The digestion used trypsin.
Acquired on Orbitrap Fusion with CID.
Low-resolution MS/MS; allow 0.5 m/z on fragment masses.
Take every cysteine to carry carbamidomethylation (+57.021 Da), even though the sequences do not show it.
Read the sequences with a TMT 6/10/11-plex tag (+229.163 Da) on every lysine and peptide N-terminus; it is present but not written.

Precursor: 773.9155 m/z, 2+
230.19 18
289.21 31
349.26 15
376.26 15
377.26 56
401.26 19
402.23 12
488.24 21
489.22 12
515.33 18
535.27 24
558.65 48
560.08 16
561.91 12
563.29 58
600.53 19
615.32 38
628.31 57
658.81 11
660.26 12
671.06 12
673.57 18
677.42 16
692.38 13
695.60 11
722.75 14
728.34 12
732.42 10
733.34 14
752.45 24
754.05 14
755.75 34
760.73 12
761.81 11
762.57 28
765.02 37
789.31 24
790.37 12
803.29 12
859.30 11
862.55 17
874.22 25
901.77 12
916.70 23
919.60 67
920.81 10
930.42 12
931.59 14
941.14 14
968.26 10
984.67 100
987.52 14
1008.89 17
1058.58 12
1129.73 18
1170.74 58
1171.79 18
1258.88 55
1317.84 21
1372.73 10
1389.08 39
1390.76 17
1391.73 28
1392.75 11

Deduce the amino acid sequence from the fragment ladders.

The 2+ precursor ion, m/z 773.9155, has neutral mass 1545.816 Da.

y ions in order from the C-terminus, measured from water plus a proton (19.018):
y2 289.21: +270.19 = possibly N + R
y 673.57: +384.36 = an open gap
y 984.67: +311.10 = an open gap
y 1170.74: +186.07 = W
End of the y ladder to MH+: 376.08 = F with the terminal +229.16

b ladder as read from the N-terminus, with a proton (1.007) as the base:
b1 377.26: +376.25 = F with the terminal +229.16
b2 563.29: +186.03 = W
b3 660.26: +96.97 = P
b 987.52: +327.26 = an open gap
b 1058.58: +71.06 = A
b 1129.73: +71.15 = A
b 1258.88: +129.15 = E
b 1372.73: +113.85 = N
End of the b ladder to MH+ - H2O: 156.08 = R

b 660.26 plus y 673.57 differs from the neutral mass plus two protons by 214.00 = possibly D + V, or L/I + T
b 987.52 plus y 673.57 differs from the neutral mass plus two protons by 113.26 = L/I

Reading, N- to C-terminus: FWP(214.00 Da)LAAENR (unresolved stretches are given as masses). L stands for leucine or isoleucine, which have the same mass.

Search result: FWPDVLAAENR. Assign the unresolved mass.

Gap 214.00 -> DV (214.095)
The peptide's calculated mass is 1545.814 Da.

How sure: firm
Matched peaks:
y9: 984.67
b2: 563.29
y10: 1170.74
b1: 377.26
b9: 1258.88
prec-H2O^2+: 765.02
y2: 289.21
a2: 535.27
y3-NH3: 401.26
b8: 1129.73
y10 iso1: 1171.79
y6: 673.57
a1: 349.26
b6: 987.52
b7: 1058.58
b3: 660.26
b10: 1372.73